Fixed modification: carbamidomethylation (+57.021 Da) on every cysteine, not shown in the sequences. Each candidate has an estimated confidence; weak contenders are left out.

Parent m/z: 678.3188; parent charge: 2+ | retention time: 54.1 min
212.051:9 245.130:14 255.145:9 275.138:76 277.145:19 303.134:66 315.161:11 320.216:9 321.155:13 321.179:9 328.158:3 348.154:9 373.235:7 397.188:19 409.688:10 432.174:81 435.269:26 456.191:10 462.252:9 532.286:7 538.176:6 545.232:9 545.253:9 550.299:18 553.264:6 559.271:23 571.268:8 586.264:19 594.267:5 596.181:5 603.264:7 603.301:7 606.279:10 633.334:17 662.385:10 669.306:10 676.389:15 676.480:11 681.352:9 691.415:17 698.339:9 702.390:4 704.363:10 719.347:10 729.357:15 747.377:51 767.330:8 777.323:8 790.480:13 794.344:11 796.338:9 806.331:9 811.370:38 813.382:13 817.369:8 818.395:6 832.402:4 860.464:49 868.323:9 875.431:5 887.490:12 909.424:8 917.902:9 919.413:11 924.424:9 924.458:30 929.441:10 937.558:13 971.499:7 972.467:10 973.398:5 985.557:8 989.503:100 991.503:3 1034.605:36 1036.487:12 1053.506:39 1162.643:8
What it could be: {"(+26)-FEELNM(ox)DLFR": "85%"}
Mods: an acetaldehyde adduct on the N-terminus and oxidation on M6 | Precursor error: +0.2 ppm | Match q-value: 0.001 | Measured neutral mass: 1354.623 Da | Order taken from the database: F1-E2, N5-M6, L8-R10
Fragment matches: a(2) (275.138), b(2) (303.134), y(6)-H2O++ (397.188), b(3) (432.174), y(3) (435.269), y(4)-H2O (532.286), b(4) (545.253), y(4) (550.299), y(5)-CH4SO (633.334), precursor-H2O++ (669.306), y(6)-CH4SO (747.377), y(6)-NH3 (794.344), b(6) (806.331), y(6) (811.370), y(7)-CH4SO (860.464), y(7) (924.458), y(8)-CH4SO (989.503), y(8)-NH3 (1036.487), y(8) (1053.506)

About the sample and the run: organism=Arabidopsis thaliana. Experimental condition: extract: IgG bead affinity purification, in-gel tryptic digest. Digestion was done with trypsin. Source instrument: maXis.